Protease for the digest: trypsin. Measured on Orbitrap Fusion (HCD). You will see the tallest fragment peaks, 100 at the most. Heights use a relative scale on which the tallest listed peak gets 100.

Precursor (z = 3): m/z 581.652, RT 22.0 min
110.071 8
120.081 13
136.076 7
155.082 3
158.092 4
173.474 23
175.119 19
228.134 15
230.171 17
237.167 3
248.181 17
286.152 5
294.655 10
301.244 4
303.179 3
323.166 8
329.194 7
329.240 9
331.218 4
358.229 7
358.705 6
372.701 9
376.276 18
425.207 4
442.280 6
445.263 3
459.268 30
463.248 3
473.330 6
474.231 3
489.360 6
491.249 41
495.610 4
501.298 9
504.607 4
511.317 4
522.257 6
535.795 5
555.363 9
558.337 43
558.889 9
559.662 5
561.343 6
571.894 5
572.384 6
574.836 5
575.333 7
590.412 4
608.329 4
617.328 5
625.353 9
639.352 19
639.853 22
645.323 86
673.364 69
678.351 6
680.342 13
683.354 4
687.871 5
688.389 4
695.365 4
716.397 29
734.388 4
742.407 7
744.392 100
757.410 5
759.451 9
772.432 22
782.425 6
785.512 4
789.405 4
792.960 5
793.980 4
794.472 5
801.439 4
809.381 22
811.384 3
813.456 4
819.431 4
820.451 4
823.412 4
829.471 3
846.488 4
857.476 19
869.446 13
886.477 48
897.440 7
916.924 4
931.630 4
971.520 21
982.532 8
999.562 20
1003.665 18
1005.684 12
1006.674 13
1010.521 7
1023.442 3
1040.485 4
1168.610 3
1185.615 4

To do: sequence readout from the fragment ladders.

In neutral form, the 3+ precursor at m/z 581.652 has a mass of 1741.934 Da.

y-ion ladder, read starting at the C-terminus, from H2O plus a proton (19.018):
y1 175.119: +156.101 = R
y2 303.179: +128.060 = Q
y? 459.268: +156.089 = possibly R, or G + V (order not shown)
y? 558.337: +99.069 = V
y? 673.364: +115.027 = D
y? 772.432: +99.068 = V
y? 886.477: +114.045 = N
y? 999.562: +113.085 = L/I
Last y -> MH+ (whole peptide): 743.38 = residues left unassigned

Stepping through the b ions from the N-terminus, beginning from a proton (1.007):
b1 331.218: +330.211 = T with the terminal +229.16
b2 491.249: +160.031 = C(+57.02)
b4 645.323: +154.074 = possibly G + P (order not shown)
b5 744.392: +99.069 = V
b6 857.476: +113.084 = L/I
b7 971.520: +114.044 = N
b9 1185.615: +214.095 = possibly D + V (order not shown)

Partial sequence: (+229.16)-TC(+57.02)[154.074 Da]VLNVDV[156.089 Da]QR. Mass does not tell L from I, so L stands for either.

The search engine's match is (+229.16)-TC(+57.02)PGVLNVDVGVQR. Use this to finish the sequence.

The gap of 154.074 is PG, calculated 154.074.
The gap of 156.089 is GV, calculated 156.090.
The whole peptide comes to 1741.935 Da, against 1741.934 measured.

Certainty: 99%
What each peak is: 155.082 internal PG; 158.092 y1-NH3; 175.119 y1; 228.134 internal LN; 230.171 cleaved tag; 286.152 y2-NH3; 303.179 y2; 331.218 b1; 459.268 y4; 491.249 b2; 558.337 y5; 617.328 a4; 645.323 b4; 673.364 y6; 716.397 a5; 744.392 b5; 772.432 y7; 857.476 b6; 869.446 y8-NH3; 886.477 y8; 971.520 b7; 982.532 y9-NH3; 999.562 y9; 1185.615 b9